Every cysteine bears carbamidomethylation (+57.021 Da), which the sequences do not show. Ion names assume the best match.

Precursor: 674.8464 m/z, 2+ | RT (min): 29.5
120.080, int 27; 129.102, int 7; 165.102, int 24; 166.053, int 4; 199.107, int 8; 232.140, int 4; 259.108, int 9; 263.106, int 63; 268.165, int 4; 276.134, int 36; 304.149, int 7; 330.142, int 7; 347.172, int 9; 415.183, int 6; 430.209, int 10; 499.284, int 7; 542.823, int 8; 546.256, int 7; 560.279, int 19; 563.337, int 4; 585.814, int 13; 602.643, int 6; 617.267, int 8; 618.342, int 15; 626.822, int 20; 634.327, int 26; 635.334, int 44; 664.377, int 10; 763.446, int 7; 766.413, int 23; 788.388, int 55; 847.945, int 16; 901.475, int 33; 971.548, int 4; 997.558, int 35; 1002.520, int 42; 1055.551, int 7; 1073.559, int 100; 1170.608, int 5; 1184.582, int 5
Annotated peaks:
ion	m/z
Imm-F	120.080
y2+	232.140
b2-NH3+	259.108
b2+	276.134
b3-NH3+	330.142
b3+	347.172
b4-H2O+	430.209
y5+	560.279
y7+	788.388
y8+	901.475
y9+	1002.520
y10-H2O+	1055.551
y10+	1073.559
y11-NH3+	1184.582
Sequence: FQATIIDQAEGR (almost certain, 99%)
Mods: none | Formula: C58H93N17O20 | Mass error: -0.0 ppm | Matched intensity: 49% | Bonds covered: 6 of 11 | From protein: Heme-binding protein A (hbpA, A0A0D8FTQ9) | Residues: 411-422 | Species: Ferrimicrobium acidiphilum | Precursor neutral mass: 1347.678 Da | Peptide ends: one end was not made by the enzyme | Order not shown by the fragments: F1-Q2, I6-D7, Q8-E10, G11-R12

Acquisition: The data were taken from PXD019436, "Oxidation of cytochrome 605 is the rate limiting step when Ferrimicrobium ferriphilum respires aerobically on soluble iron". Species sampled: Ferrimicrobium acidiphilum DSM 19497. Digestion protease: trypsin. Run on Orbitrap Fusion, fragmented with HCD.